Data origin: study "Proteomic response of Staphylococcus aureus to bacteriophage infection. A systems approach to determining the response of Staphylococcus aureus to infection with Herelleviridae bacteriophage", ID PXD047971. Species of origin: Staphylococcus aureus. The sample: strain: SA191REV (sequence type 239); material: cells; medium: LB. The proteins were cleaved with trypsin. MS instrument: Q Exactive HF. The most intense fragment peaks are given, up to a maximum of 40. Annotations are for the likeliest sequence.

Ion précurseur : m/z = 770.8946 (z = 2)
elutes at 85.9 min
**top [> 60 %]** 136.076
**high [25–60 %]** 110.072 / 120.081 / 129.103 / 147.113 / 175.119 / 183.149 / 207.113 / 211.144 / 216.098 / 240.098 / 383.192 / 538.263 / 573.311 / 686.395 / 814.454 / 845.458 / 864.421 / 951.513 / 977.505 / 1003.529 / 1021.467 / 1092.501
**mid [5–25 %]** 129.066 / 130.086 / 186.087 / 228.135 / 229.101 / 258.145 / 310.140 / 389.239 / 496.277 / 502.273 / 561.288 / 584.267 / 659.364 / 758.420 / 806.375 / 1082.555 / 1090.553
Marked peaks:
| m/z | ion |
|---|---|
| 175.119 | y1 |
| 659.364 | y6 |
| 758.420 | y7 |
| 845.458 | y8 |
| 1003.529 | y10 |
| 502.273 | y10 2+ |
| 240.098 | b2 |
| 538.263 | b5 |
| 864.421 | b9-H2O |
| 228.135 | int(AGV) |
Best candidate: (pyro)-QQLNAGTSVWAAGVR, probability 90%
Formula: C67H105N21O21 | Precursor error: -3.1 ppm | Matched intensity: 24% | Backbone bonds with an ion: 6 of 14 | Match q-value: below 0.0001 | Protein match: Type II NADH:quinone oxidoreductase (SAV0941, Q99VE0) | Location: 252-266 | Observed mass: 1539.775 Da | Order taken from the database: Q1-Q2, L3-A5, G6-T7, W10-V14